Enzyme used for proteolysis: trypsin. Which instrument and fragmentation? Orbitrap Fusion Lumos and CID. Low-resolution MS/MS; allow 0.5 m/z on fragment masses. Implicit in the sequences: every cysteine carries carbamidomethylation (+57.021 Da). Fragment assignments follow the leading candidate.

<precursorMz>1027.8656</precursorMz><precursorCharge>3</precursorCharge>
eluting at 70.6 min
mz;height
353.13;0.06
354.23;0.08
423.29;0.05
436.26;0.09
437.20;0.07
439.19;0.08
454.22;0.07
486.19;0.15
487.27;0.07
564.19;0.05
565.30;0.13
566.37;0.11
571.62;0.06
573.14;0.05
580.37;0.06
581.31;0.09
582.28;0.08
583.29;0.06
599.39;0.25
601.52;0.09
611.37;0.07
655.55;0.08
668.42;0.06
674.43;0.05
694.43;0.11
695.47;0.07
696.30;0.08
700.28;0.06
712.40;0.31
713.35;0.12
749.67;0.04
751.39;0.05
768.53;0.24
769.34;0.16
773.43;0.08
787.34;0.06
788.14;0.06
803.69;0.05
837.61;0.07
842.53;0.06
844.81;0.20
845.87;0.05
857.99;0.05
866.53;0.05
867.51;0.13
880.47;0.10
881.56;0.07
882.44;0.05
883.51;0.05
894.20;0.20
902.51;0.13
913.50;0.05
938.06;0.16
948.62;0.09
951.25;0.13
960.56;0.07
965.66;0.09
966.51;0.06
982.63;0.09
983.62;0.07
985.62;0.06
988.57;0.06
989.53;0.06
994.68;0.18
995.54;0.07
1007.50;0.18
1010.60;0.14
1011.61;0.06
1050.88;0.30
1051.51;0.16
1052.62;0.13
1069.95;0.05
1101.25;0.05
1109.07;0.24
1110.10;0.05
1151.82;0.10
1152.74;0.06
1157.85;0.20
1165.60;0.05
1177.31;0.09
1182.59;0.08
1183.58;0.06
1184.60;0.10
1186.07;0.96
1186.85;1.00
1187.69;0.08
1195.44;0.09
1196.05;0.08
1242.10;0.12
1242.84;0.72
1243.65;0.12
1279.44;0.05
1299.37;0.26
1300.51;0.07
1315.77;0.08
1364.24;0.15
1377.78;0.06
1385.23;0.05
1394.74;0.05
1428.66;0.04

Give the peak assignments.
y7 = 902.51; y13^2 = 787.34; y14^2 +N = 844.81; y15^2 +V = 894.20; y17^2 +IL = 1007.50; y18^2 +S = 1050.88; y21^2 +GNV = 1186.07; y22^2 +I = 1242.10; b4 = 486.19; b5 +L = 599.39; b6 +I = 712.40; b9 +GNV = 982.63; b11 +SI = 1182.59; b13 +LV = 1394.74; b5-H2O = 581.31; b6-H2O = 694.43; b7-H2O = 751.39; b10-H2O = 1051.51; b11-NH3 = 1165.60; b6 isotope = 713.35; b9 isotope = 983.62; b10-H2O isotope = 1052.62; b11 isotope = 1183.58

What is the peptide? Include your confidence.
#1 LDQELIGNVSILVNSTDRPDQWEVQGR, probability 90%

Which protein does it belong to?
Large ribosomal subunit assembly factor BipA (bipA, U1FAX6), residues 349 to 375.

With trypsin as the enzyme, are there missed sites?
None.

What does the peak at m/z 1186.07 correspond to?
The peak at m/z 1186.07 is the ion y21^2, which here means the last 21 residues (GNVSILVNSTDRPDQWEVQGR), charge 2+.

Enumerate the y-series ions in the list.
y7, y13, y14, y15, y17, y18, y21 and y22.